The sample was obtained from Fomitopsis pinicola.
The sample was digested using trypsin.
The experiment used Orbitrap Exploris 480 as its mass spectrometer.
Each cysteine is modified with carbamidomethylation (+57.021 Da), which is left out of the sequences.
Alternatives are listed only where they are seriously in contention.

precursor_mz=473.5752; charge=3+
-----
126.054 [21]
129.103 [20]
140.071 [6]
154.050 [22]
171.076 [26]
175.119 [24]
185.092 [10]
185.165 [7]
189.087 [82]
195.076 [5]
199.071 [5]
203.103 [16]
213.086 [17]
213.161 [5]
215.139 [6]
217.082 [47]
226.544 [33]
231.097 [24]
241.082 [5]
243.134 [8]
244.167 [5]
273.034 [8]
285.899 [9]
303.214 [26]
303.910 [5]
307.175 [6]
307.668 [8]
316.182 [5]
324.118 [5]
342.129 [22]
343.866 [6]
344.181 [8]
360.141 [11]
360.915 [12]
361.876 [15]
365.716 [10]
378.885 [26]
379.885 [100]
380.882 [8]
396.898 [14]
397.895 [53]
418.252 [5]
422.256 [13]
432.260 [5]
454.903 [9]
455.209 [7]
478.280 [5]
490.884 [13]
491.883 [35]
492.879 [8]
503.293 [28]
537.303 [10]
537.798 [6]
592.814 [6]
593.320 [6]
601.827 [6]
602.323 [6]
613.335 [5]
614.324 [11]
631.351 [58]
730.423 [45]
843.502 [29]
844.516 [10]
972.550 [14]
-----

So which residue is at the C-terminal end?
R, that is, arginine.

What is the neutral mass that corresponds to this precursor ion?
Neutral mass = 3 × (m/z − 1.00728) = 1417.704 Da.

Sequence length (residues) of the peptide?
The peptide is 12 residues long.

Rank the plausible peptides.
SEETELVQAEKR, 0.99

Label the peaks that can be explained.
a2 at 189.09; y5 at 631.35; b2 at 217.08; y6 at 730.42; y7 at 843.50; y4 at 503.29; y2 at 303.21; ET internal at 231.10; y1 at 175.12; EET-18 internal at 342.13; ET-18 internal at 213.09; ET-28 internal at 203.10; y8 at 972.55; y7^2 at 422.26; y5-17 at 614.32; EET internal at 360.14; y9^2 at 537.30; y6^2 at 365.72; TEL internal at 344.18; EL internal at 243.13; y5-17^2 at 307.67; LV-28 internal at 185.17; EL-28 internal at 215.14; y5-18^2 at 307.18; y10^2 at 601.83; y10-17^2 at 593.32; y10-18^2 at 592.81; y3 at 432.26; LV internal at 213.16; y5^2 at 316.18; y5-18 at 613.34; b2-18 at 199.07

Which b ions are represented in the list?
b2.

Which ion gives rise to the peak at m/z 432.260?
Ion y3 is the peak at m/z 432.260: the last 3 residues (EKR), charge 1+.